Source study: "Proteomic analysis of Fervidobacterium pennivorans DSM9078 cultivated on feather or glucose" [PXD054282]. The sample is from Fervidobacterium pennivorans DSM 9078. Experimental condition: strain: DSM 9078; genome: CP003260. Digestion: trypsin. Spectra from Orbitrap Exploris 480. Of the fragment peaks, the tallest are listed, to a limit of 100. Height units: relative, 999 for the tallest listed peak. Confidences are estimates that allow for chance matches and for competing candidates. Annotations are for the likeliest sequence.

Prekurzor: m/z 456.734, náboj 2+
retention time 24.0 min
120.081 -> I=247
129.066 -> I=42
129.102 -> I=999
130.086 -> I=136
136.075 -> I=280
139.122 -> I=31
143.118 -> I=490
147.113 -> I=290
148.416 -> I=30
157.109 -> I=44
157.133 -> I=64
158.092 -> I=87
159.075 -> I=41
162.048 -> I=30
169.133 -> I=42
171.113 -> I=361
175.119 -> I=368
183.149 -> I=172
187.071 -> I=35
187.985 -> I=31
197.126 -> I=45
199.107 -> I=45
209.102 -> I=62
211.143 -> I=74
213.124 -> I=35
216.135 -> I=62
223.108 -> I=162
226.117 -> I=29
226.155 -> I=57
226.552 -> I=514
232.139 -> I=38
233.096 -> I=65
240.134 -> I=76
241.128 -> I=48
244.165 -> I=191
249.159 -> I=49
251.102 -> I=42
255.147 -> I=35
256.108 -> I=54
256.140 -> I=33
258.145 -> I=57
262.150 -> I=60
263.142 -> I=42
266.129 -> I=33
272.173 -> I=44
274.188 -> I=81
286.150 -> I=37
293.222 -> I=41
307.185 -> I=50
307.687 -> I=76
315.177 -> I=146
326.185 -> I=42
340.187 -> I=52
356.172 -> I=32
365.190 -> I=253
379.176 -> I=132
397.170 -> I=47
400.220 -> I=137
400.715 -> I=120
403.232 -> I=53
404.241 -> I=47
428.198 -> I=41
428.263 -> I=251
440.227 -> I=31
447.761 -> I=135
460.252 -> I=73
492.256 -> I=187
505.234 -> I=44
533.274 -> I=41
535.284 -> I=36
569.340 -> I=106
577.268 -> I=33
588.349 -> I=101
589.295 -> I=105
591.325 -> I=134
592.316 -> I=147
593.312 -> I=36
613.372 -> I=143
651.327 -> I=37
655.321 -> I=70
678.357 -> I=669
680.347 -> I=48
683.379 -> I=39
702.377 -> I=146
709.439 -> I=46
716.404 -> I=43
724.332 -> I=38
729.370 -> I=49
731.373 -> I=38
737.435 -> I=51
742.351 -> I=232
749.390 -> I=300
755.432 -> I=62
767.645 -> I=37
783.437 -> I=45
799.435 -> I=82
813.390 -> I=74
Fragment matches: 175.119 -> y1 +R, 379.176 -> y3 +GM[Oxidation], 492.256 -> y4 +I, 655.321 -> y5 +Y, 742.351 -> y6 +S, 813.390 -> y7 +A, 171.113 -> b2 +VA, 258.145 -> b3 +S, 157.109 -> y1-H2O, 158.092 -> y1-NH3, 315.177 -> y3-CH4SO, 428.263 -> y4-CH4SO, 591.325 -> y5-CH4SO, 678.357 -> y6-CH4SO, 749.390 -> y7-CH4SO, 240.134 -> b3-H2O, 143.118 -> a2, 136.075 -> immonium Y
Call: VASYIGM[Oxidation]R
Chance of being right: 99%
Modified residues: oxidation on M7
Molecular formula: C39H65N11O12S
Intensity explained: 36%
Source protein: Ribose-phosphate pyrophosphokinase (prs, H9UBV1)
Position in protein: 23-30
Species: Fervidobacterium pennivorans
Order not fixed by the main ion series: G6-M7